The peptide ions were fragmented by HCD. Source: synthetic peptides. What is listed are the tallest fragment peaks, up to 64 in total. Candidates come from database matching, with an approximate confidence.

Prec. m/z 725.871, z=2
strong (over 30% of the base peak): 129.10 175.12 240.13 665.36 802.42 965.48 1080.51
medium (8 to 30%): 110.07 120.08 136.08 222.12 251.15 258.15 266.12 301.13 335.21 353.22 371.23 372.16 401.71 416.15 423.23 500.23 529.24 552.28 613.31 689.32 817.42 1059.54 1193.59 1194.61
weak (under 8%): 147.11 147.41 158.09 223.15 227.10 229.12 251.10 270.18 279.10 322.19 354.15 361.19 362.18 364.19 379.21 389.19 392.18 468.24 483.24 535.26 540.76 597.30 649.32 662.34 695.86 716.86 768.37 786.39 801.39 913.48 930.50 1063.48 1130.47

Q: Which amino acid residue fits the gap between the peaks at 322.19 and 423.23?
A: Gap of 101.04 observed, consistent with residue mass 101.05 for threonine (T).

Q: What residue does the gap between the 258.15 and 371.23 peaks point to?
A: The distance between the peaks is 113.08, which fits the residue mass of leucine or isoleucine (L/I), 113.08.

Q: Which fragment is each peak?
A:
- 175.12: y1 +R
- 322.19: y2 +F
- 423.23: y3 +T
- 552.28: y4 +E
- 665.36: y5 +L
- 802.42: y6 +H
- 401.71: y6²⁺
- 965.48: y7 +Y
- 483.24: y7²⁺
- 1080.51: y8 +D
- 540.76: y8²⁺
- 1193.59: y9 +L
- 597.30: y9²⁺
- 258.15: b2 +EK
- 371.23: b3 +L
- 649.32: b5 +DY
- 786.39: b6 +H
- 158.09: y1-NH3
- 1063.48: y8-NH3
- 240.13: b2-H2O
- 353.22: b3-H2O
- 468.24: b4-H2O
- 768.37: b6-H2O
- 716.86: precursor-H2O²⁺
- 223.15: internal HL-CO
- 229.12: internal LD
- 251.10: internal DY-CO
- 251.15: internal HL
- 279.10: internal DY
- 301.13: internal YH
- 392.18: internal LDY
- 416.15: internal DYH
- 529.24: internal LDYH
- 110.07: immonium H
- 120.08: immonium F
- 136.08: immonium Y

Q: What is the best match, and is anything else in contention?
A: EKLDYHLETFR, almost certain, 99%

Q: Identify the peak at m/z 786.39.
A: The ion b6 accounts for m/z 786.39: the first 6 residues (EKLDYH), charge 1+.